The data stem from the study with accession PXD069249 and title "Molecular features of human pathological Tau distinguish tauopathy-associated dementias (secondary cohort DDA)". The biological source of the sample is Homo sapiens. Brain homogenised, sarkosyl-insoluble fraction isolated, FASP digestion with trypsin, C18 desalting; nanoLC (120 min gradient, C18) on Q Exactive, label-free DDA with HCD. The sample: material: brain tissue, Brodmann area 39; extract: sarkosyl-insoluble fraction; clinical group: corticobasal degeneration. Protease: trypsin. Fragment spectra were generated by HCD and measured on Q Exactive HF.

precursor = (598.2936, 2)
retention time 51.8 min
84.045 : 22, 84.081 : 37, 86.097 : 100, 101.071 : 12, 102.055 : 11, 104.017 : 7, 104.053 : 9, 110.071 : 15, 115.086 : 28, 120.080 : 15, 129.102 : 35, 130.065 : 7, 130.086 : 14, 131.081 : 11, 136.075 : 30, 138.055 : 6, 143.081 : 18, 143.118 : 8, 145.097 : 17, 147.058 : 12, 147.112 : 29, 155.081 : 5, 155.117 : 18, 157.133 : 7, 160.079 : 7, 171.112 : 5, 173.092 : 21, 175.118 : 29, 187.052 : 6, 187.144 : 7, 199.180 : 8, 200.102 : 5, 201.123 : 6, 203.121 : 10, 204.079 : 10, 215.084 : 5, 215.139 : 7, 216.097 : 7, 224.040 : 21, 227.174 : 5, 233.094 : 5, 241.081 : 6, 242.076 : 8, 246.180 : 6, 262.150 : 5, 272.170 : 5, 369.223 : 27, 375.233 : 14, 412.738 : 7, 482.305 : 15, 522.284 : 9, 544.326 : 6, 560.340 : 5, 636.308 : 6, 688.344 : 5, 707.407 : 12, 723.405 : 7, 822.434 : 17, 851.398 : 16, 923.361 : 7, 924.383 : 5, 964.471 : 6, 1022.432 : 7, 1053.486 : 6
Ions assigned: [(84.08, "imm. K-NH3"), (115.09, "a2"), (120.08, "imm. F"), (129.10, "y1-H2O"), (130.09, "y1-NH3"), (143.08, "b2"), (147.11, "y1"), (200.10, "b3"), (246.18, "y2"), (560.34, "y5"), (707.41, "y6"), (822.43, "y7")]
Likeliest peptide: AAGC(+71.04)DFTNVVK (almost certain, 99%)
Molecular formula: C51H82N14O17S
Precursor mass error: +2.0 ppm
Share of listed intensity explained: 26%
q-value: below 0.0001
Protein: 2-iminobutanoate/2-iminopropanoate deaminase (RIDA, P52758)
Neutral mass: 1194.573 Da
Stretches of unproven order: T7-V9